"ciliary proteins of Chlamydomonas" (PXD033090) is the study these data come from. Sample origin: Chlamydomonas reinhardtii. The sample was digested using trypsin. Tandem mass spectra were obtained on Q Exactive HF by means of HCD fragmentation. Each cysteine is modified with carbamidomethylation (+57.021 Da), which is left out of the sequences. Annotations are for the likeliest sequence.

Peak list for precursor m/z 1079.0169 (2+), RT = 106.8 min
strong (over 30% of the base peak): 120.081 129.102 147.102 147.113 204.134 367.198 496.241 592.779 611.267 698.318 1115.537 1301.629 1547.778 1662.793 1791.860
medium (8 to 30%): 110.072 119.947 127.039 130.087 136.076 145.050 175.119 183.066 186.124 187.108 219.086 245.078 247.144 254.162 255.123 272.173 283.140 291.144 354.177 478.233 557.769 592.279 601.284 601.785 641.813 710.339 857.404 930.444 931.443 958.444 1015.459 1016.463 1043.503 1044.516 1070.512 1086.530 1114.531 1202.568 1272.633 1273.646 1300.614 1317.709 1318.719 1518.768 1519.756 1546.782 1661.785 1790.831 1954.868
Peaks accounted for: 147.113: y1 | 204.134: y2 | 367.198: y3 | 496.241: y4 | 611.267: y5 | 710.339: y6 | 857.404: y7 | 1043.503: y9 | 254.162: b2 | 698.318: b7 | 958.444: b9 | 1015.459: b10 | 1114.531: b11 | 557.769: b11^2 | 601.284: b12^2 | 1300.614: b13 | 1546.782: b15 | 1661.785: b16 | 1790.831: b17 | 129.102: y1-H2O | 130.087: y1-NH3 | 186.124: y2-H2O | 187.108: y2-NH3 | 478.233: y4-H2O | 592.279: b12-H2O^2 | 592.779: b12-NH3^2 | 641.813: b13-H2O^2 | 930.444: a9 | 1086.530: a11 | 1272.633: a13 | 1518.768: a15 | 1070.512: prec-NH3^2 | 245.078: internal DE | 247.144: internal VF | 120.081: imm. F | 136.076: imm. Y | 601.785: b12^2 13C | 931.443: a9 13C | 1016.463: b10 13C | 1044.516: y9 13C | 1115.537: b11 13C | 1273.646: a13 13C | 1301.629: b13 13C | 1662.793: b16 13C
Peptide call: RPGESGNPYGVSVFVDEYGK
Probability: 99%
Mods: none
Elemental formula: C96H141N25O32
Mass error: +0.8 ppm
Explained intensity: 74%
Cleavages seen: 13 of 19
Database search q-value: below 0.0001
Taxon: Chlamydomonas reinhardtii
Observed mass: 2156.019 Da
Residues whose order the peaks leave open: R1-P2, G3-N7, P8-Y9